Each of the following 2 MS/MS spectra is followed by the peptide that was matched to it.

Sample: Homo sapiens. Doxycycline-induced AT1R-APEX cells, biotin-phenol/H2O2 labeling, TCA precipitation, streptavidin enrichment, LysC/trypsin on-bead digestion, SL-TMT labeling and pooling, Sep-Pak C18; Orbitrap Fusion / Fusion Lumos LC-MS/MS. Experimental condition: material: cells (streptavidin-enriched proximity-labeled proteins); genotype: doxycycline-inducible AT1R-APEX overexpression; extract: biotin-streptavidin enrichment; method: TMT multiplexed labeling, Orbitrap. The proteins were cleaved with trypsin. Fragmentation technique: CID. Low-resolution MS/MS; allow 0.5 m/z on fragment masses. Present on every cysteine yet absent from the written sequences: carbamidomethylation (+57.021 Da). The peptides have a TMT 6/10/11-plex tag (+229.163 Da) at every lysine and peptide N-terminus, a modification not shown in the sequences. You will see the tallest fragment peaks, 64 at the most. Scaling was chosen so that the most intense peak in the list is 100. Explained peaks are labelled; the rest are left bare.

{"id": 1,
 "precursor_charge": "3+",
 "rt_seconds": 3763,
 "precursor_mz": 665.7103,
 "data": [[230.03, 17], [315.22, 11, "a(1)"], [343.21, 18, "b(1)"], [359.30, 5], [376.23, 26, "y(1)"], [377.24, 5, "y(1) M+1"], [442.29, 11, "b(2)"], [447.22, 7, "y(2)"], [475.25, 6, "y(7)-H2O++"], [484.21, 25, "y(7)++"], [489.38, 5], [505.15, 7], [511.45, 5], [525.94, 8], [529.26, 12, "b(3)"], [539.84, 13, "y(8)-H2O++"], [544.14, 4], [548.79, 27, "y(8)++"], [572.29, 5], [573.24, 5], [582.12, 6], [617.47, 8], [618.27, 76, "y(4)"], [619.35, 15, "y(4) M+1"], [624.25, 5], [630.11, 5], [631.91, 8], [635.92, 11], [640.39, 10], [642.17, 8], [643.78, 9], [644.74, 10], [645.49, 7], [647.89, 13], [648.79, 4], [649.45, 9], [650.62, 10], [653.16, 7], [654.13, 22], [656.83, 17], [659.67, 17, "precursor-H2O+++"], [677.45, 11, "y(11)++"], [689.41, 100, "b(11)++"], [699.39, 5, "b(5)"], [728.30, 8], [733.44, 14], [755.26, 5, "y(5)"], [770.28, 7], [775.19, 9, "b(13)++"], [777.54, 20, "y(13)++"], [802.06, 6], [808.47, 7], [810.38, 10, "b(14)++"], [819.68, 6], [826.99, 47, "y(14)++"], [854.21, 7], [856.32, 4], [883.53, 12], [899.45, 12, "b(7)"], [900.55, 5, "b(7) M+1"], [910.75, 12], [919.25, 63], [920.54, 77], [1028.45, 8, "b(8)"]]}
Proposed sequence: LVSIGAEEIVDGNAK with a sodium ion in place of a proton (+21.982 Da) (unlocalised)
Conf.: 90%
Protein match: Alpha-actinin-4 (ACTN4, O43707)

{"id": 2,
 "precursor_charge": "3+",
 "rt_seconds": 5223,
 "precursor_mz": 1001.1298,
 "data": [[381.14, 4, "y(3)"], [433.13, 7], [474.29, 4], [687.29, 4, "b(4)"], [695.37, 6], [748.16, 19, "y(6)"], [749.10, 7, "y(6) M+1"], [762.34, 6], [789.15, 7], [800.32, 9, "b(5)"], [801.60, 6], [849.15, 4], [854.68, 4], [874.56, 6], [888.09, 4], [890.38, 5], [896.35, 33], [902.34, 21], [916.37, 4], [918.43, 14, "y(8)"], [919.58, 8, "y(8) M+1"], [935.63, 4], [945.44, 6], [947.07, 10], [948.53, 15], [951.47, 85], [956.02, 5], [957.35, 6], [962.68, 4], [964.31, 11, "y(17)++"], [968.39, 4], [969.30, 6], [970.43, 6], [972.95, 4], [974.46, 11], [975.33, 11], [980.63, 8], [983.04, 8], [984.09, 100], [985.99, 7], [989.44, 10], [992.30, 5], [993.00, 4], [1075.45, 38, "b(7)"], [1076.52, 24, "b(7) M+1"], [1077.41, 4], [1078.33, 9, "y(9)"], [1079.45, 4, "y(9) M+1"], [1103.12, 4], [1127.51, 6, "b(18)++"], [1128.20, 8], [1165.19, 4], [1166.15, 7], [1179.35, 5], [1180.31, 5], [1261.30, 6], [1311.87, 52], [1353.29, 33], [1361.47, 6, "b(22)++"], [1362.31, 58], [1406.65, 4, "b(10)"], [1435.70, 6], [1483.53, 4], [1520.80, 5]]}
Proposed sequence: CPEALFQPSFLGMESCGIHETTFN
Conf.: 90%
Calculated mass: 3000.3659 Da
Mass error: +0.6 ppm
Bonds covered: 9 of 23